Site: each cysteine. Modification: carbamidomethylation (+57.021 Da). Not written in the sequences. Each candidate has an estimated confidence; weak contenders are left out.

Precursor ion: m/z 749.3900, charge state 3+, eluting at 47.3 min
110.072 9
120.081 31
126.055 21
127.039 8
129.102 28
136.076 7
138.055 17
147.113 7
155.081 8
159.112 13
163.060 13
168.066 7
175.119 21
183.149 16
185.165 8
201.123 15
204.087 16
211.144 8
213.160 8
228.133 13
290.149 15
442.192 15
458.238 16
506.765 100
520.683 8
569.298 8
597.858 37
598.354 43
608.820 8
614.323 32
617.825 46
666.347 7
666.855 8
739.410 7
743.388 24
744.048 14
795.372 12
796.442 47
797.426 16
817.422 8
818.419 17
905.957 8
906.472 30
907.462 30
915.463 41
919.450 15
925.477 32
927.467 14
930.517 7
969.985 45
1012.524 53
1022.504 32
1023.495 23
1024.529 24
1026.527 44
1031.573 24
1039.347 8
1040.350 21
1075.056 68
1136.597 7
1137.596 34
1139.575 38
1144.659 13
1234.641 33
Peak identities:
120.081  imm F
155.081  int PG
175.119  y(1)
183.149  int PL-CO
211.144  int PL
458.238  y(9)++
506.765  y(10)++
608.820  b(12)-H2O++
614.323  y(6)
617.825  b(12)++
666.347  b(13)++
743.388  b(15)++
818.419  y(8)
907.462  b(18)-NH3++
915.463  y(9)
969.985  y(19)++
1012.524  y(10)
1026.527  y(20)++
1075.056  y(21)++
1234.641  b(12)
Best candidate: PPLTAVRPEGSEPPGFPTSGPR (very likely, 90%)
Chemical formula: C100H156N28O31; Calculated mass: 2245.1491 Da; Error: -0.4 ppm; Matched intensity: 46%

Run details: Taxonomy: Homo sapiens. Frag. method: HCD.